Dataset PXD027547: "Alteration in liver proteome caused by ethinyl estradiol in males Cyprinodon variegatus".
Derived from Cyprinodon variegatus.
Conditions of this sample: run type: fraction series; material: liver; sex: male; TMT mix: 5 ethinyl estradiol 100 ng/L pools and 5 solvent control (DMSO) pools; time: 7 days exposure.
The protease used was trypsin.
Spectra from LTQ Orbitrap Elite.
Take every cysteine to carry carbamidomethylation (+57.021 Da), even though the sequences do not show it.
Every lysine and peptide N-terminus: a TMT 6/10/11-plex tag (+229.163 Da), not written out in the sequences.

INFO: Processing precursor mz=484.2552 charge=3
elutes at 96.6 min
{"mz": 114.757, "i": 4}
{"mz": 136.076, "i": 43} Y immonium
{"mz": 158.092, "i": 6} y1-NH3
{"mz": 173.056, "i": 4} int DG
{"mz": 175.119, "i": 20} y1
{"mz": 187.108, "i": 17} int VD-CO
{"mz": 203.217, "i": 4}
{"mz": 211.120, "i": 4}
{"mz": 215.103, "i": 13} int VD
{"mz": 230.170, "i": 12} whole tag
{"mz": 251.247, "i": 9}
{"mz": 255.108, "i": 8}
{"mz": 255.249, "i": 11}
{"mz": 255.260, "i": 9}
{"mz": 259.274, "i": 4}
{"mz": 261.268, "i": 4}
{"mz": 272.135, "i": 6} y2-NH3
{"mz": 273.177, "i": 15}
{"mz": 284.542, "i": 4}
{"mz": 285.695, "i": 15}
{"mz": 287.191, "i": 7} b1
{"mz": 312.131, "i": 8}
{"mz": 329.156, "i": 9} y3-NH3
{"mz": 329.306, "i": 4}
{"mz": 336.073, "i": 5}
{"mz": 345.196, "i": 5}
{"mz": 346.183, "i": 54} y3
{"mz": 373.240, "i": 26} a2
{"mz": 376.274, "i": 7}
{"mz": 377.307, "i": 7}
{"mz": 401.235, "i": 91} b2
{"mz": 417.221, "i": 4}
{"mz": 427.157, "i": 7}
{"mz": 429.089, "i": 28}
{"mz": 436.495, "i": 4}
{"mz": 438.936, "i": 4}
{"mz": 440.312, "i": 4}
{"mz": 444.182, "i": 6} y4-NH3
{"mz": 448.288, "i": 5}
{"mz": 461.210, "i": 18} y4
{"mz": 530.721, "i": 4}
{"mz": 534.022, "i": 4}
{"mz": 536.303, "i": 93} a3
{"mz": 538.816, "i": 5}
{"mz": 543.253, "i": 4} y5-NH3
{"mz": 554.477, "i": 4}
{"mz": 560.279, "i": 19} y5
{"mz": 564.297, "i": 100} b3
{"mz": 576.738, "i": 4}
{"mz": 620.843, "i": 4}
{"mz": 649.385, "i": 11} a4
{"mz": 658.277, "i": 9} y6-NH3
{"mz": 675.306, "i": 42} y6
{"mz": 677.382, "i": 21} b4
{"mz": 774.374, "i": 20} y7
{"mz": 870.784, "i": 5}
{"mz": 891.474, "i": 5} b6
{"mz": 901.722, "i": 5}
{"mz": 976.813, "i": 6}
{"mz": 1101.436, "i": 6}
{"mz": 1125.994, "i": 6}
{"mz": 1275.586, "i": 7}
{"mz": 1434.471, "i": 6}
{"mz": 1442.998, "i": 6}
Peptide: GNYLVDVDGNR, almost certain
Formula: C59[13C]4H100N17[15N]O21
Explained intensity: 72%
Backbone bonds with an ion: 9 of 10
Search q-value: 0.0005
Protein match: Uncharacterized protein (A0A3Q2CRS0)
Location: 63-73
Species: Cyprinodon variegatus
Residues the ladder does not order: G9-N10